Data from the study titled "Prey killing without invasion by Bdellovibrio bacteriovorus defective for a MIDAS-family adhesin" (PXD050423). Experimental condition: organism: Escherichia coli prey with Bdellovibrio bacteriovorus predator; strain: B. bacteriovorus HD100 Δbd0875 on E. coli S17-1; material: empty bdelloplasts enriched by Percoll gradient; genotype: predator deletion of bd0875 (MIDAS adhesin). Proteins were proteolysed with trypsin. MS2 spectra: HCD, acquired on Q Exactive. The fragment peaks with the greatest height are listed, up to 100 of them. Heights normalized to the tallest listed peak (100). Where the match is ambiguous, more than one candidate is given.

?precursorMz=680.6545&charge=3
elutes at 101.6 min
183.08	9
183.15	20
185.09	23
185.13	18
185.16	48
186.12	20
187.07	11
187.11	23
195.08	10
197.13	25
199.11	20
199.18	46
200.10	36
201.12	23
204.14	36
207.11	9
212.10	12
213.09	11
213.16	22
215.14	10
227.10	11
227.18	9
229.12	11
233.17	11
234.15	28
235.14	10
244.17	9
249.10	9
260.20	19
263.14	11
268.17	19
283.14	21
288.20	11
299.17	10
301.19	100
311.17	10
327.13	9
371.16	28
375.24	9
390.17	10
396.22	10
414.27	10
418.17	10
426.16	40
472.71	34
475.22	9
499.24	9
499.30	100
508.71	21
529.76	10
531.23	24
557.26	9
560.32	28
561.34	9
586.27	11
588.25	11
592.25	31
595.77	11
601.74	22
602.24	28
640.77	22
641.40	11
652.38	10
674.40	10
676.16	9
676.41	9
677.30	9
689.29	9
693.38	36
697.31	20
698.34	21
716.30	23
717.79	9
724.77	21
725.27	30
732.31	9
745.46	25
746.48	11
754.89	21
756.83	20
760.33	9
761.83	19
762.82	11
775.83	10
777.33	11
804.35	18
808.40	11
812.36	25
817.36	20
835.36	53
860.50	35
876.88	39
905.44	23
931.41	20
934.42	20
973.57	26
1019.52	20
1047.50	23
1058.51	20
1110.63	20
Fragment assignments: {"y(2) +LR": 288.20, "y(4) +PN": 499.30, "y(6) +GH": 693.38, "y(12)^2": 698.34, "y(13)^2 +L": 754.89, "y(15)^2 +WD": 905.44, "b(15)^2": 876.88, "b(2)-H2O": 213.09}
Sequence: ETWDLFGITFDGHPNLR with a sodium ion in place of a proton (+21.982 Da); the site is not settled - 0.40